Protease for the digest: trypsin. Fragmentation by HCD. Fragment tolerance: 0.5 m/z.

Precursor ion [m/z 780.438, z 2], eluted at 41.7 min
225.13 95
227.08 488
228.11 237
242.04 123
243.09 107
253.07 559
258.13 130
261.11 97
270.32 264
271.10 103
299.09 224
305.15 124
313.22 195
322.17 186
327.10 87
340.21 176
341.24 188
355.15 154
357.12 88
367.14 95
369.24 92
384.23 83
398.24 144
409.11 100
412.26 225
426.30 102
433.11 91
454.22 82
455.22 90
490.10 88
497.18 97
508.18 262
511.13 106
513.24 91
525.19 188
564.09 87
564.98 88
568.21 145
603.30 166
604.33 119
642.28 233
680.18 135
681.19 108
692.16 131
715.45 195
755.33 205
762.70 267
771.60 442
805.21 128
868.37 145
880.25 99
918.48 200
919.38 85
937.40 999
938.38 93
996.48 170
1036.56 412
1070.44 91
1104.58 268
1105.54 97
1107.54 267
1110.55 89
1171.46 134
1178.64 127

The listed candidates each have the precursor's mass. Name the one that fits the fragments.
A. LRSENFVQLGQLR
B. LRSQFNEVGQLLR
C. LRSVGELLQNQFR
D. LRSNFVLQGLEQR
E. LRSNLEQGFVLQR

Answer: C (LRSVGELLQNQFR).

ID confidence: 0.99
Fragment assignments:
  253.07 b2-NH3
  305.15 y2-NH3
  322.17 y2
  340.21 b3-NH3
  357.12 b3
  513.24 b5
  642.28 b6
  755.33 b7
  771.60 parent-H2O++
  918.48 y7
  919.38 y7 isotope
  996.48 b9
  1104.58 y9
  1105.54 y9 isotope
  1110.55 b10